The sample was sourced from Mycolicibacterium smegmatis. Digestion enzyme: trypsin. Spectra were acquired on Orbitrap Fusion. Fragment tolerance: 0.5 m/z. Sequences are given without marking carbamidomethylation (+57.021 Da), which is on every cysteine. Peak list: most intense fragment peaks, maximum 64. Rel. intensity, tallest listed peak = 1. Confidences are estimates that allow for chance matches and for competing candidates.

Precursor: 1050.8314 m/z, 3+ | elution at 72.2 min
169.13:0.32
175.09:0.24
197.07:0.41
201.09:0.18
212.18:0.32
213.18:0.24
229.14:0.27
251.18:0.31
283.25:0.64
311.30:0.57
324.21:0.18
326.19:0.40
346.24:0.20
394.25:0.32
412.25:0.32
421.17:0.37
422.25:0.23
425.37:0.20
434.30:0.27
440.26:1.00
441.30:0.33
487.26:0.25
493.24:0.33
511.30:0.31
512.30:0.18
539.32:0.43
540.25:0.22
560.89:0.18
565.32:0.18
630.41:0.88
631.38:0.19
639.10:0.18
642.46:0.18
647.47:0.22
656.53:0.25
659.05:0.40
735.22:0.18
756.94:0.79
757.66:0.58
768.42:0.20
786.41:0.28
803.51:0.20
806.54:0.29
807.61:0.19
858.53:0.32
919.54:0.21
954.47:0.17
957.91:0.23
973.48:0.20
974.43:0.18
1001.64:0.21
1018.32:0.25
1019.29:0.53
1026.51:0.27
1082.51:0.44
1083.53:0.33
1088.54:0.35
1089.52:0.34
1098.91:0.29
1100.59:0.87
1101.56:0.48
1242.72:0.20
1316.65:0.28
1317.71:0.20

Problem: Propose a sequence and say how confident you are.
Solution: LHEGQTSM[Oxidation]TVPGGVEVPVEVDDIDHFGNR
P(correct): 99%
Not ruled out: none

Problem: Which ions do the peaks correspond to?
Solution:
175.09: y1
251.18: b2
283.25: b5(2+)
346.24: y3
487.26: y8(2+)
493.24: y4
565.32: b5
630.41: y5
631.38: y5 isotope
656.53: b13(2+)
659.05: y11(2+)
756.94: y13(2+)
806.54: y14(2+)
858.53: y7
973.48: y8
1001.64: b9
1088.54: y9
1100.59: b10
1101.56: b10 isotope
1316.65: y11
1317.71: y11 isotope

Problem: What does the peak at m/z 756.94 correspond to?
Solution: m/z 756.94, ion y13(2+), the last 13 residues (PVEVDDIDHFGNR), charge 2+.